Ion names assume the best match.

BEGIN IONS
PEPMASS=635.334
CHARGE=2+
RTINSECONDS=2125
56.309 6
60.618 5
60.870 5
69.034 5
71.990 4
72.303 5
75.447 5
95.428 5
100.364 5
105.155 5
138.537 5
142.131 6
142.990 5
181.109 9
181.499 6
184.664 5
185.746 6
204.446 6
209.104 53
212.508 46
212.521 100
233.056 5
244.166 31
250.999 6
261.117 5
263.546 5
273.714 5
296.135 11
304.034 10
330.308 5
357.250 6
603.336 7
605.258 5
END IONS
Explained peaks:
a2	181.109
b2	209.104
y2	244.166
b3	296.135
y3	357.250
precursor-CH4SO++	603.336
Candidate sequences:
  AHSSM(ox)VGVQLPK [0.90]
Modified residues: oxidation on M5
Elemental formula: C54H92N16O17S
Share of listed intensity explained: 29%
Bond coverage: 4 of 11
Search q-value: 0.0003
Species: Cryptococcus neoformans

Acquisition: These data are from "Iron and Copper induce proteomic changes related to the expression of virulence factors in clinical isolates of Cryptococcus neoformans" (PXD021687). The biological material was derived from Cryptococcus neoformans VNI. The digest was prepared with trypsin. MS/MS acquired on Q Exactive HF.